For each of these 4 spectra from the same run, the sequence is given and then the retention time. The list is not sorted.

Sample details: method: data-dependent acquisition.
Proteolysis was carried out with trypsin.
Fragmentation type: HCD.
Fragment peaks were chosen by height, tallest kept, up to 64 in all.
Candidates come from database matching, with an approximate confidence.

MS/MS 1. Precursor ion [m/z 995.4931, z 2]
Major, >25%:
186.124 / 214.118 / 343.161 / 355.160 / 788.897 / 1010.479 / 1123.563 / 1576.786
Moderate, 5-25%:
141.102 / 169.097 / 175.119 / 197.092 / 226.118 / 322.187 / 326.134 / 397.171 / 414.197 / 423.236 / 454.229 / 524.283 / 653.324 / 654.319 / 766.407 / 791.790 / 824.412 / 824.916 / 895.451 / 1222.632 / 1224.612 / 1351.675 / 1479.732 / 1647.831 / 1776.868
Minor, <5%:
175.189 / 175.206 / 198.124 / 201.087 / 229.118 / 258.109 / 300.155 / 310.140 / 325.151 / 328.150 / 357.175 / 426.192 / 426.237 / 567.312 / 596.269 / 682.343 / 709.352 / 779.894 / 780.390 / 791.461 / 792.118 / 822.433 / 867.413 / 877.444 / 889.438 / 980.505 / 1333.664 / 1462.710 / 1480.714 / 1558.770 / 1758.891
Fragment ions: [(175.119, "y1"), (322.187, "y2"), (423.236, "y3"), (524.283, "y4"), (653.324, "y5"), (766.407, "y6"), (895.451, "y7"), (1010.479, "y8"), (1123.563, "y9"), (1222.632, "y10"), (1351.675, "y11"), (1479.732, "y12"), (1576.786, "y13"), (788.897, "y13(2+)"), (1647.831, "y14"), (824.412, "y14(2+)"), (1776.868, "y15"), (214.118, "b2"), (343.161, "b3"), (414.197, "b4"), (867.413, "b8"), (980.505, "b9"), (877.444, "y7-H2O"), (1333.664, "y11-H2O"), (1462.710, "y12-NH3"), (1558.770, "y13-H2O"), (779.894, "y13-H2O(2+)"), (780.390, "y13-NH3(2+)"), (197.092, "b2-NH3"), (325.151, "b3-H2O"), (326.134, "b3-NH3"), (397.171, "b4-NH3"), (186.124, "a2"), (141.102, "AP-CO internal"), (169.097, "AP internal"), (198.124, "PQ-CO internal"), (201.087, "EA internal"), (226.118, "PQ internal"), (229.118, "VE internal"), (258.109, "QE internal"), (300.155, "VEA internal"), (355.160, "PQE internal"), (357.175, "QEV internal"), (454.229, "PQEV internal"), (567.312, "PQEVI internal"), (682.343, "PQEVID internal"), (824.916, "y14(2+) 13C")]
Best hit: NVEAPQEVIDELETTFR
How sure: 0.99
RT (min): 60.4

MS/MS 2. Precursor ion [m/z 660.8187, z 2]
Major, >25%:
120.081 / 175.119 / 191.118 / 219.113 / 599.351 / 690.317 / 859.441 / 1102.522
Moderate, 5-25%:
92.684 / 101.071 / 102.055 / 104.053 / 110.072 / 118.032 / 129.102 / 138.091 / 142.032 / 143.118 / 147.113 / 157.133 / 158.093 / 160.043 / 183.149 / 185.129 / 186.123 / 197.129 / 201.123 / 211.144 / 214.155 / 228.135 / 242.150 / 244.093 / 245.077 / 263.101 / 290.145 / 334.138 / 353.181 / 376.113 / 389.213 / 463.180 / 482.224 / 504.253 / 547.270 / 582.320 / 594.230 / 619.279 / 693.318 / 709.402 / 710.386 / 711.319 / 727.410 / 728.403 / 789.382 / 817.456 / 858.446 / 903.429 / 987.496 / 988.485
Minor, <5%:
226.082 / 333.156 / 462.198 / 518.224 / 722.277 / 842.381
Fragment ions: [(175.119, "y1"), (290.145, "y2"), (389.213, "y3"), (599.351, "y5"), (727.410, "y6"), (858.446, "y7"), (987.496, "y8"), (1102.522, "y9"), (219.113, "b2"), (334.138, "b3"), (463.180, "b4"), (594.230, "b5"), (722.277, "b6"), (158.093, "y1-NH3"), (582.320, "y5-NH3"), (709.402, "y6-H2O"), (710.386, "y6-NH3"), (191.118, "a2"), (183.149, "PI-CO internal"), (211.144, "PI internal"), (245.077, "N[Deamidated]E internal"), (263.101, "FN[Deamidated] internal"), (101.071, "immonium Q"), (102.055, "immonium E"), (104.053, "immonium M"), (120.081, "immonium F")]
Best hit: AFN[Deamidated]EMQPIVDR
How sure: 0.98
RT (min): 32.4

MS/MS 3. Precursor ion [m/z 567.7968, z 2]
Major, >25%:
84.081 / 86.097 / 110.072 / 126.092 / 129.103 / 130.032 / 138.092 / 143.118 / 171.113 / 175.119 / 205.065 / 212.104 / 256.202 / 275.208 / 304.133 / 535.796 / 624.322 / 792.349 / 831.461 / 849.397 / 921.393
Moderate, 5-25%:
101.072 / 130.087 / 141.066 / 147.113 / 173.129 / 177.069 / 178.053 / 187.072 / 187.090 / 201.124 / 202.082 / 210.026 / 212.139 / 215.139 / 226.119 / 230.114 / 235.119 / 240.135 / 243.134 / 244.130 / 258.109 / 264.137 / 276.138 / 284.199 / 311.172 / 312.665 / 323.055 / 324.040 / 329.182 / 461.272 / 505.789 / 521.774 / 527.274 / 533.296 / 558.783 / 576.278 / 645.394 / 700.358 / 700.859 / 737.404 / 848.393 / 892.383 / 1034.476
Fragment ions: [(147.113, "y1"), (275.208, "y2"), (461.272, "y4"), (645.394, "y6"), (831.461, "y8"), (205.065, "b2"), (304.133, "b3"), (129.103, "y1-H2O"), (130.087, "y1-NH3"), (141.066, "b2-CH4SO"), (240.135, "b3-CH4SO"), (177.069, "a2"), (276.138, "a3"), (535.796, "precursor-CH4SO(2+)"), (258.109, "GEA internal"), (84.081, "immonium K-NH3"), (86.097, "immonium L/I")]
Best hit: M[Oxidation]GVGEAIADKK
How sure: 0.99
RT (min): 16.0

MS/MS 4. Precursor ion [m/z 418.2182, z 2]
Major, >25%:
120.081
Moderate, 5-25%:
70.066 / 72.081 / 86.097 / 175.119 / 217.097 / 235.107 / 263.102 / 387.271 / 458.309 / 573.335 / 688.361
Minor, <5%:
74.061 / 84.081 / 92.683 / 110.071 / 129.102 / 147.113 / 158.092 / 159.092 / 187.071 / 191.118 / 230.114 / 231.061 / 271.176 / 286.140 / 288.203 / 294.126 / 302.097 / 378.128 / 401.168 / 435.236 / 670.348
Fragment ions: [(175.119, "y1"), (288.203, "y2"), (387.271, "y3"), (458.309, "y4"), (573.335, "y5"), (688.361, "y6"), (263.102, "b2"), (378.128, "b3"), (158.092, "y1-NH3"), (271.176, "y2-NH3"), (670.348, "y6-H2O"), (235.107, "a2"), (187.071, "DA internal"), (231.061, "N[Deamidated]D internal"), (286.140, "DAV internal"), (302.097, "N[Deamidated]DA internal"), (401.168, "N[Deamidated]DAV internal"), (72.081, "immonium V"), (86.097, "immonium L/I"), (120.081, "immonium F")]
Best hit: FN[Deamidated]DAVIR
How sure: 0.99
RT (min): 22.6